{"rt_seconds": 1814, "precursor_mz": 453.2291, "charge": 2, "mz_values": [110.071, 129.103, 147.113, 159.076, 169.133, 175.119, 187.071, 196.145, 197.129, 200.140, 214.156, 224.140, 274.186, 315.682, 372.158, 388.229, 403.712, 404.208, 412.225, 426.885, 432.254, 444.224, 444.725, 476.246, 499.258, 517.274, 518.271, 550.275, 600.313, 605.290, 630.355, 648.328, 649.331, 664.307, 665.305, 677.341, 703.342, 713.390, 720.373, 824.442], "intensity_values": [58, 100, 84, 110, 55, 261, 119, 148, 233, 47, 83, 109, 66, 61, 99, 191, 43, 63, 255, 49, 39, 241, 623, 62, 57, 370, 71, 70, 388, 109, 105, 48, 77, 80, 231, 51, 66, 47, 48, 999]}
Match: QLM[Oxidation]ENVR
Match confidence: 0.99
Elemental formula: C36H64N12O13S
Monoisotopic mass: 904.4437 Da
Precursor error: -0.0 ppm
Explained intensity: 33%
Backbone bonds with an ion: 5 of 6
Protein: Cilia- and flagella-associated protein 43 (Dmel\CG17687, Q9VU57)
Position in protein: 1544-1550
Protein's organism: Drosophila melanogaster
Stretches of unproven order: Q1-L2
Peak annotations:
- y1, 175.119
- a2, 214.156
- b2-H2O, 224.140
- y2, 274.186
- b3-NH3, 372.158
- y3, 388.229
- prec-H2O++, 444.224
- y4-H2O, 499.258
- y4, 517.274
- y5-CH4SO, 600.313
- y5, 664.307
- y6-CH4SO, 713.390

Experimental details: The sample was taken from Drosophila melanogaster. Sample conditions: strain: w1118; material: sperm from seminal vesicles; time: 7 days old; medium: cornmeal medium. Protein cleavage by trypsin. The mass spectrometer used for acquisition was Q Exactive.